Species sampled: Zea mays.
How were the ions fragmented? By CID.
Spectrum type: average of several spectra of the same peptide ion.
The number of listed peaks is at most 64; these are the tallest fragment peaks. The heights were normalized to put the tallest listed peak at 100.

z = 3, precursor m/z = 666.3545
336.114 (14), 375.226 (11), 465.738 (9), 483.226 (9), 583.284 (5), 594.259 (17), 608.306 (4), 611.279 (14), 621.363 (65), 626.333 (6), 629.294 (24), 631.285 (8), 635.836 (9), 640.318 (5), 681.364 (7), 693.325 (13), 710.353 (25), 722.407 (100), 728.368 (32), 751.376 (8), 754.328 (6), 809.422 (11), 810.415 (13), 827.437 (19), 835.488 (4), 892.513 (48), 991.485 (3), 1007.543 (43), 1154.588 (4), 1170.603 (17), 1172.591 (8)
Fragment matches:
  375.226 y3
  621.363 y5
  722.407 y6
  835.488 y7
  892.513 y8
  1007.543 y9
  1170.603 y10
  629.294 b6
  728.368 b7
  827.437 b8
  626.333 y11-H2O++
  611.279 b6-H2O
  710.353 b7-H2O
  809.422 b8-H2O
  810.415 b8-NH3
  336.114 internal YDG
Assignment: QVGGWTVVYDGLTFVTVR
P(correct): 99%
Other possibilities: none
Modified residues: none
Chemical formula: C93H141N23O26
Intensity explained: 79%
Backbone bonds with an ion: 9 of 17
Residues the ladder does not order: Q1-T6, F14-V15, T16-R18